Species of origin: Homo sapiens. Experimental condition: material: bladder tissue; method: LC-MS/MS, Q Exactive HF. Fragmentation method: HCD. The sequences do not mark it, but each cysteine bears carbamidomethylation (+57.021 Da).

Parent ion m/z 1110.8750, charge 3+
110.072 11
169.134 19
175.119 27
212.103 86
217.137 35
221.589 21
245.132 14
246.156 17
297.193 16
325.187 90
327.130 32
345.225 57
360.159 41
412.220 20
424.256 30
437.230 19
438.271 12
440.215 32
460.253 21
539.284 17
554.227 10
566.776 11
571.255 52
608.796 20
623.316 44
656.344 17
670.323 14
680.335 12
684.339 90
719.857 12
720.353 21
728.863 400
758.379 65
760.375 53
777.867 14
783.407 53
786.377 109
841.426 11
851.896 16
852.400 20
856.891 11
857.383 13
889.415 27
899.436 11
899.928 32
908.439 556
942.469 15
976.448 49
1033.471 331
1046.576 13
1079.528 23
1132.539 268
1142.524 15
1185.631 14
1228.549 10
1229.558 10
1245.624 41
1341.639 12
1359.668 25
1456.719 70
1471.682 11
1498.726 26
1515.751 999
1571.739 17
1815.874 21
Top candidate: (carb)-GIYPAVDPLDSTSRIMDPNIVGSEHYDVAR
Probability: 0.99
Modifications: carbamylation on the N-terminus; Calculated monoisotopic mass: 3329.5987 Da; Precursor error: +1.4 ppm; Matched intensity: 87%; Bonds covered: 16 of 29; Measured neutral mass: 3329.603 Da; Residues the ladder does not order: G1-R14
Interpreted peaks:
mz,ion
110.072,Imm-H
175.119,y1
212.103,int. PN
217.137,int. IM-CO
245.132,int. IM
246.156,y2
325.187,int. PNI
327.130,int. DPN
345.225,y3
360.159,int. IMD
424.256,int. PNIV
440.215,int. DPNI
460.253,y4
566.776,y10²⁺
623.316,y5
680.335,y12²⁺
719.857,y13-H2O²⁺
720.353,y13-NH3²⁺
728.863,y13²⁺
758.379,b14²⁺
760.375,y6
777.867,y14-NH3²⁺
786.377,y14²⁺
851.896,y15²⁺
852.400,y15²⁺ 13C
889.415,y7
899.436,y16-H2O²⁺
899.928,y16-NH3²⁺
908.439,y16²⁺
976.448,y8
1033.471,y9
1132.539,y10
1245.624,y11
1341.639,b13-H2O
1456.719,y13
1498.726,b14-NH3
1515.751,b14
1571.739,y14
1815.874,y16